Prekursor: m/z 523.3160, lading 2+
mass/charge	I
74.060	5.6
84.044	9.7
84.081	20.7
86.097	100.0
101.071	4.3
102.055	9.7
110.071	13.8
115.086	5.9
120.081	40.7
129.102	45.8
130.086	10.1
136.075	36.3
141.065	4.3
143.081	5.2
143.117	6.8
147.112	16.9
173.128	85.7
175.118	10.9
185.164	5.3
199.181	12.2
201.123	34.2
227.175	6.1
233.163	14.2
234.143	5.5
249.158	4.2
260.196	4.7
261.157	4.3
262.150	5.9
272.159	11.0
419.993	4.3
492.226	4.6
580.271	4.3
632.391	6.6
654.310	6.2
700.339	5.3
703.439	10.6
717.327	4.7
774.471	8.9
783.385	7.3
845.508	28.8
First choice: SIAAATSALIK (firm, 99%)
Calculated monoisotopic mass: 1044.6179 Da; Share of listed intensity explained: 66%; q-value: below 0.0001; Source protein: Talin-1 (A0A7M7H5R8)
Peak labels: {"74.060": "imm T", "84.081": "imm K-NH3", "86.097": "imm L/I", "115.086": "int. AA-CO", "129.102": "y_1-H2O", "130.086": "y_1-NH3", "143.081": "int. AA", "147.112": "y_1", "173.128": "a_2", "199.181": "int. LI-CO", "201.123": "b_2", "227.175": "int. LI", "260.196": "y_2", "272.159": "b_3", "632.391": "y_6", "703.439": "y_7", "774.471": "y_8", "845.508": "y_9"}

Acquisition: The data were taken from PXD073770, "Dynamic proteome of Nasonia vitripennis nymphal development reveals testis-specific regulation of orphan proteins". The specimen is from Nasonia vitripennis. For digestion, trypsin was used. Spectra were acquired on Q Exactive HF.